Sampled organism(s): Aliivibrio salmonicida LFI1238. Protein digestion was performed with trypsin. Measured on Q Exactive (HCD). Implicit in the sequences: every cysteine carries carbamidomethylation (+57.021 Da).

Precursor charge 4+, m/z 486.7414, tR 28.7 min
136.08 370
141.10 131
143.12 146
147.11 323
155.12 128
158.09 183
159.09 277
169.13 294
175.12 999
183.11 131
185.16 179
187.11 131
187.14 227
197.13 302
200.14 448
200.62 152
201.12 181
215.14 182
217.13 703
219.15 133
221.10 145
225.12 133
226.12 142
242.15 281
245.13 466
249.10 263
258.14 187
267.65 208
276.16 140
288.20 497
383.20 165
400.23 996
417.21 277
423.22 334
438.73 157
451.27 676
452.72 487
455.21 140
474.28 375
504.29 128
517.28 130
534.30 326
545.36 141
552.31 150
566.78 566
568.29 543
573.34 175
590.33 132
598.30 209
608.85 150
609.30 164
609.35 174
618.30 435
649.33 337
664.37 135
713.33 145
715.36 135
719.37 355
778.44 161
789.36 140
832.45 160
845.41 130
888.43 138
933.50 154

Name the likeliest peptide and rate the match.
1) PFVTHHNALDVDM[+15.9949]YLR (confidence 0.99)

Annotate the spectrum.
136.08  imm Y
158.09  y1-NH3
175.12  y1
217.13  a2
245.13  b2
288.20  y2
417.21  b7++
451.27  y3
452.72  b8++
455.21  y7-H2O++
534.30  y4-CH4SO
566.78  b10++
598.30  y4
649.33  y5-CH4SO
713.33  y5
719.37  b6

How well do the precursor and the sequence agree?
Against the calculated m/z of 486.7413, the error is +0.3 ppm.